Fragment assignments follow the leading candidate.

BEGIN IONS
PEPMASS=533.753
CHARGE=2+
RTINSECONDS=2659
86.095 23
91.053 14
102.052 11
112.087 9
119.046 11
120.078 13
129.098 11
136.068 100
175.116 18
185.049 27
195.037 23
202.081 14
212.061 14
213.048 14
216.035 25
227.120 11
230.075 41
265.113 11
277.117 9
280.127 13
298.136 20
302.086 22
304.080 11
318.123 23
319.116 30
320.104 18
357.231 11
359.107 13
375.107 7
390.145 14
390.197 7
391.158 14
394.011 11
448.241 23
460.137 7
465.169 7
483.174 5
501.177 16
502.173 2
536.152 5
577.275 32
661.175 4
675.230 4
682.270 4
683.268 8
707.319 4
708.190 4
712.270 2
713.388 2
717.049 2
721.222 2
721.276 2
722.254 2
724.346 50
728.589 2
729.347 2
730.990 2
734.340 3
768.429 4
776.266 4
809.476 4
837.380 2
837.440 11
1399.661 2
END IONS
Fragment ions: 175.116 y1+ | 448.241 y3+ | 577.275 y4+ | 724.346 y5+ | 837.440 y6+ | 230.075 b2+ | 318.123 y2-NH3+ | 280.127 y4-H2O++ | 707.319 y5-NH3+ | 212.061 b2-H2O+ | 213.048 b2-NH3+ | 202.081 a2+ | 390.197 internal-LFE | 86.095 immonium L/I | 102.052 immonium E | 112.087 immonium R-NH3
First choice: DNLFELC(+57.02)R (prob. 99%)
Calculated mass: 1065.4913 Da
Explained intensity: 37%
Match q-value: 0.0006
Stretches of unproven order: D1-N2, L6-C7

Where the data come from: Enzyme used for proteolysis: trypsin.